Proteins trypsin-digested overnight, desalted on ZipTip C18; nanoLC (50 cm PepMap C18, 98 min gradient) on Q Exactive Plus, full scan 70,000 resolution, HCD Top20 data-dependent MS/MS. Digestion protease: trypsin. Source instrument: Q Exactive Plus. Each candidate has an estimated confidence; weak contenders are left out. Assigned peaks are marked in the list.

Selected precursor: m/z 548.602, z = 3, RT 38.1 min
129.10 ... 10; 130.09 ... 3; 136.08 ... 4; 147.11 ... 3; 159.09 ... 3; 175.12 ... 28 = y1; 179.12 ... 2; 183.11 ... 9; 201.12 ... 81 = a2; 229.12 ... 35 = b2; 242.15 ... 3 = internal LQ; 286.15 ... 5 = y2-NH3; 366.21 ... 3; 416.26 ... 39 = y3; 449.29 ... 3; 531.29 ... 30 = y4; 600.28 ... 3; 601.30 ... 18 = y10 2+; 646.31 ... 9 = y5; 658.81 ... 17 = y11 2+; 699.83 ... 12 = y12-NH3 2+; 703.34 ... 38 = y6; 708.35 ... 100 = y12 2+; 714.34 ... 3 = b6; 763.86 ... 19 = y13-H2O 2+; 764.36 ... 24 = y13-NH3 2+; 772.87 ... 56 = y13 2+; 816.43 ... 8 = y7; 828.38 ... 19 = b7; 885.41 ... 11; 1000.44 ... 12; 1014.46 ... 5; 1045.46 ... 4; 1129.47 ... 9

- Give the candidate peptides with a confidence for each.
  VEVDRDNLGDDLQR
Est. probability: 99%

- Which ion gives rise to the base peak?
  That peak, m/z 708.35, is y12 2+: the last 12 residues (VDRDNLGDDLQR), charge 2+.

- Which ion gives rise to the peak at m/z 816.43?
  Peak at m/z 816.43, assigned y7: the last 7 residues (LGDDLQR), charge 1+.

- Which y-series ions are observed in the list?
  y1, y3, y4, y5, y6, y7, y10, y11, y12 and y13.